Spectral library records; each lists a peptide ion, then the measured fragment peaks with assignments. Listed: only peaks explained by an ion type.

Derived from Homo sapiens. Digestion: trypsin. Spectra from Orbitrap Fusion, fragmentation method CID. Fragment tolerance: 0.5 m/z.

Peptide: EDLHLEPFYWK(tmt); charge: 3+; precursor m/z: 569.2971
281.72 : 3542 <y2++>
363.07 : 6093 <y3++>
376.23 : 9999 <y1>
377.34 : 1594 <y1 M+1>
408.64 : 1338 <b7-H2O++>
485.03 : 3427 <y5++>
491.30 : 2164 <b8++>
562.29 : 8149 <y2>
563.39 : 1527 <y2 M+1>
656.81 : 1354 <b10-H2O++>
665.92 : 7529 <b10++>
737.31 : 1849 <b6>
872.32 : 1306 <y4>
981.44 : 2944 <b8>
982.45 : 1748 <b8 M+1>
1144.41 : 3537 <b9>
1145.41 : 1286 <b9 M+1>
Confidence: 99%